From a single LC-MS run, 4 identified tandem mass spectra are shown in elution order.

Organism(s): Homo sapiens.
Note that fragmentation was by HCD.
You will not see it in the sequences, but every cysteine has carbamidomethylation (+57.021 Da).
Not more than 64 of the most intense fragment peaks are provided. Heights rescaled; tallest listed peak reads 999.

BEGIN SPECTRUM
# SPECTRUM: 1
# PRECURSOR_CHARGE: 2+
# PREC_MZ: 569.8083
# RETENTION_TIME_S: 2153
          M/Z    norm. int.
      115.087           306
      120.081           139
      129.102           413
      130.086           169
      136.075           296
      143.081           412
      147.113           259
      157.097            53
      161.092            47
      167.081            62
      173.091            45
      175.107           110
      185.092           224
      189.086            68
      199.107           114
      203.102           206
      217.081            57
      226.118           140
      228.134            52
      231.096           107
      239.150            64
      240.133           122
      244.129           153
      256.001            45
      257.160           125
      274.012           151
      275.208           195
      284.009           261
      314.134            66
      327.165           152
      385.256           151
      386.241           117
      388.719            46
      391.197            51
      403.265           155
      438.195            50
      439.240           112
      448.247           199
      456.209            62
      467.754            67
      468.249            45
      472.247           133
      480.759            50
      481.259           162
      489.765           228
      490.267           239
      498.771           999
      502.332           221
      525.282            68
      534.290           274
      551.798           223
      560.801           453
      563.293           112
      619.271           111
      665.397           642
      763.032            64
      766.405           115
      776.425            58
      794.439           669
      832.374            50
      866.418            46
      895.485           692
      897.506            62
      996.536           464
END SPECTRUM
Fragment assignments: y8++ at 498.77, y7 at 895.49, y6 at 794.44, y5 at 665.40, y8 at 996.54, precursor-H2O++ at 560.80, y1-H2O at 129.10, b2 at 143.08, a2 at 115.09, Imm-Y at 136.08, y9++ at 534.29, y1 at 147.11, y8-H2O++ isotope at 490.27, y8-H2O++ at 489.77, internal-TT-H2O at 185.09, y4 at 502.33, internal-TT at 203.10, y7++ at 448.25, y2 at 275.21, y1-NH3 at 130.09, y3 at 403.27, b3 at 244.13, b4-H2O at 327.17, y3-H2O at 385.26, b3-H2O at 226.12, internal-QK at 257.16, y3-NH3 at 386.24, y7-H2O++ at 439.24, b6-H2O at 619.27, internal-TT-CO at 175.11, internal-TE at 231.10, y9-H2O++ at 525.28, b5-H2O at 456.21, y6-H2O at 776.43, internal-VQ at 228.13, internal-YVQ at 391.20, y6-H2O++ at 388.72, internal-AT at 173.09
Rank 1: AATTEYVQKK
Match probability: 99%
Monoisotopic mass: 1137.6030 Da
Intensity explained: 79%
Protein's organism: Homo sapiens
Residues the ladder does not order: none

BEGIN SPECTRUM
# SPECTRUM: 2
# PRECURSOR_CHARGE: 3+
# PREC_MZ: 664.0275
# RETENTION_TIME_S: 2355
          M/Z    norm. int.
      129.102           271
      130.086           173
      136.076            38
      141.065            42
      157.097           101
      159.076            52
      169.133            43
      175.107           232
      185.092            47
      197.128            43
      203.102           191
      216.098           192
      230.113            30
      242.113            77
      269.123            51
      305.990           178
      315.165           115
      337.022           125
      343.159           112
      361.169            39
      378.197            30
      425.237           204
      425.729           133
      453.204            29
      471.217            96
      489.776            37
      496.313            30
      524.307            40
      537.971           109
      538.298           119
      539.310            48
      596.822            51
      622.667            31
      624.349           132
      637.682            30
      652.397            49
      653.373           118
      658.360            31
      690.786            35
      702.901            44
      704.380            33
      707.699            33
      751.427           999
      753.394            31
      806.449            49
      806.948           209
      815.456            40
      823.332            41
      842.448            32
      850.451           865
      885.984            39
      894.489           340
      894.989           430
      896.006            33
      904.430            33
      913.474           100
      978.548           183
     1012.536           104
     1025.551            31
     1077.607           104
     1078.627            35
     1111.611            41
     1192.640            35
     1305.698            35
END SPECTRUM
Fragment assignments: y13++ at 751.43, y7 at 850.45, y16++ isotope at 894.99, y16++ at 894.49, a2 at 175.11, y14-NH3++ at 806.95, internal-PVLD at 425.24, b2 at 203.10, y8 at 978.55, y7++ at 425.73, y5 at 624.35, y11++ at 653.37, b4-H2O at 343.16, y9 at 1077.61, b10 at 1012.54, b5-H2O at 471.22, b3-H2O at 242.11, internal-TG at 159.08, y10++ at 596.82, y14-H2O++ at 806.45, internal-PVLDVK at 652.40, y9++ at 539.31, b2-H2O at 185.09, y12++ at 702.90, internal-PV at 197.13, internal-PV-CO at 169.13, internal-TG-H2O at 141.07, y14++ at 815.46, internal-PVLDV at 524.31, y16-NH3++ at 885.98, b4 at 361.17, y8++ at 489.78, y10 at 1192.64, precursor-NH3+++ at 658.36, y6 at 753.39, internal-TQ at 230.11
Rank 1: TTGTQPVLDVKPEAIHQR
Match probability: 99%
Monoisotopic mass: 1989.0643 Da
Intensity explained: 72%
Protein's organism: Homo sapiens
Residues the ladder does not order: G3-T4, A14-R18

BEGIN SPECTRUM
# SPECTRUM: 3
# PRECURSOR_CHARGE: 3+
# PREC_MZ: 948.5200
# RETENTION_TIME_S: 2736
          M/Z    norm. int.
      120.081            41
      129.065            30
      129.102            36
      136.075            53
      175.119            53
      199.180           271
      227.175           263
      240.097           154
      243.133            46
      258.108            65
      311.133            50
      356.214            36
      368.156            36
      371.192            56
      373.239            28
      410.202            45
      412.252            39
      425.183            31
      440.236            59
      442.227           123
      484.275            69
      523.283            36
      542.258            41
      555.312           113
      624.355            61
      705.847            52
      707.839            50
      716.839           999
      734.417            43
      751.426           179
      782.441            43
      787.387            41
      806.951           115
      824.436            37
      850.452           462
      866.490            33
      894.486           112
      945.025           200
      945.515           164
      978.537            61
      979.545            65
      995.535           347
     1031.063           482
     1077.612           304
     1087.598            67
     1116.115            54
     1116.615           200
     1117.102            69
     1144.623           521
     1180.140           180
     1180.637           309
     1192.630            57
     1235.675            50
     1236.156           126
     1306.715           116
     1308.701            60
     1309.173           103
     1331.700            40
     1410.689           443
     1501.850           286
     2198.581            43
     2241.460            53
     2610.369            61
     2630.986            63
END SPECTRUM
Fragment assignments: y22++ at 1144.62, y19++ at 1031.06, y7 at 850.45, y18++ at 995.54, y23++ isotope at 1180.64, y9 at 1077.61, y13 at 1501.85, a2 at 199.18, b2 at 227.18, y21++ isotope at 1116.62, y17++ at 945.03, y23++ at 1180.14, y13++ at 751.43, internal-EQ-H2O at 240.10, internal-IEQA at 442.23, y14-NH3++ at 806.95, b5 at 555.31, y16++ at 894.49, b4 at 484.28, y20++ at 1087.60, y8 isotope at 979.55, internal-EQ at 258.11, y5 at 624.36, y8 at 978.54, y25++ at 1308.70, y3 at 440.24, y10 at 1192.63, internal-IEQ at 371.19, y21++ at 1116.12, y1 at 175.12, y24-NH3++ at 1235.68, internal-IE at 243.13, b8 at 782.44, b3 at 356.21, internal-AG at 129.07
Rank 1: IIEQAGGLATTGTQPVLDVKPEAIHQR selected as M+1
Match probability: 90%
Monoisotopic mass: 2841.5349 Da
Intensity explained: 65%
Protein's organism: Homo sapiens
Residues the ladder does not order: G12-Q14, P15-L17, P21-E22, A23-I24, H25-Q26

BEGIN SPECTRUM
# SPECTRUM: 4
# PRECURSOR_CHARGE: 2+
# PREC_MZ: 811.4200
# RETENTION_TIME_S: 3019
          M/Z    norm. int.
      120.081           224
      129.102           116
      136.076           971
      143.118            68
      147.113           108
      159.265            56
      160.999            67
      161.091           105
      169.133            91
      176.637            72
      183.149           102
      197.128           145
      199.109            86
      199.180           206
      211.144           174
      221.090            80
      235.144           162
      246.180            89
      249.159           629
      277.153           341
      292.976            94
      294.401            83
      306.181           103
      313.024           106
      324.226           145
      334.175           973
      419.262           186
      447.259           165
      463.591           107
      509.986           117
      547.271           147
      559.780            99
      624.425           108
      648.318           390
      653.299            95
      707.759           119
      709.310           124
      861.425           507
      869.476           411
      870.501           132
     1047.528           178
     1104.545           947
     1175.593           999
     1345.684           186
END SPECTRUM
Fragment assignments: y12 at 1175.59, b3 at 334.18, Imm-Y at 136.08, y11 at 1104.55, a2 at 249.16, y8 at 861.43, y6 at 648.32, b2 at 277.15, a4 at 419.26, y14 at 1345.68, y10 at 1047.53, b4 at 447.26, y5 at 547.27, y1-H2O at 129.10, y1 at 147.11, a3 at 306.18, y2 at 246.18, internal-YG at 221.09
Rank 1: LYGIAGSVNVTGDEVK
Match probability: 99%
Monoisotopic mass: 1620.8359 Da
Intensity explained: 68%
Protein's organism: Homo sapiens
Residues the ladder does not order: L1-Y2, S7-V8, N9-V10, G12-E14